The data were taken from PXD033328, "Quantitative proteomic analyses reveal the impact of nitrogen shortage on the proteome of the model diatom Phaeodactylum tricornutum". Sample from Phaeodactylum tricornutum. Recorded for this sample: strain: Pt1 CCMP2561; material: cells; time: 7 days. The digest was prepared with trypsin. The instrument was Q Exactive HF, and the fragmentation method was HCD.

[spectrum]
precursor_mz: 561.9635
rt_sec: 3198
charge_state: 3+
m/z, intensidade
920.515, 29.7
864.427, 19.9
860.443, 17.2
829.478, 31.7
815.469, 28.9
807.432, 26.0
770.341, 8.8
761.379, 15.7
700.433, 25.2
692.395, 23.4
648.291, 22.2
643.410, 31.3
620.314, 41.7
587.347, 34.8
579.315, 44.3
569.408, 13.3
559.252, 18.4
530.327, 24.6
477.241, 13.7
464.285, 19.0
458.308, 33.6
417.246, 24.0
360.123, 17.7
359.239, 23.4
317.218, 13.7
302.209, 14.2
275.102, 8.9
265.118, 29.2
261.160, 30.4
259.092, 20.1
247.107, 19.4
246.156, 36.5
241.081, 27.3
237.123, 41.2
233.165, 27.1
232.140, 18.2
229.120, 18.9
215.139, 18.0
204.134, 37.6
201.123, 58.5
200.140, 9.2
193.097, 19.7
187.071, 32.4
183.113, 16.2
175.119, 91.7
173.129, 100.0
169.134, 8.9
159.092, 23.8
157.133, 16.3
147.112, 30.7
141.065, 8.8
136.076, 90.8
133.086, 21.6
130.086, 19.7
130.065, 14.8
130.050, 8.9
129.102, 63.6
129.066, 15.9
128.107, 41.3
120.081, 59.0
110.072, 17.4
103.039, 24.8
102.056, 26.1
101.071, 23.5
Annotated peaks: 175.119 [y(1)], 246.156 [y(2)], 359.239 [y(3)], 458.308 [y(4)], 587.347 [y(5)], 700.433 [y(6)], 815.469 [y(7)], 200.140 [b(2)], 559.252 [b(5)], 770.341 [b(7)], 183.113 [b(2)-NH3], 102.056 [immonium E]
ID: KAPM(ox)DPNVDLEVLAR 99%
Modifications: oxidation on M4
Formula: C72H122N20O24S
Theoretical neutral mass: 1682.8662 Da
Explained intensity: 20%
From protein: Cell division cycle protein 48 (sCdc48, B7G1T3)
Location: 794-808
Species: Phaeodactylum tricornutum
Stretches of unproven order: K1-A2, P3-D5, P6-N7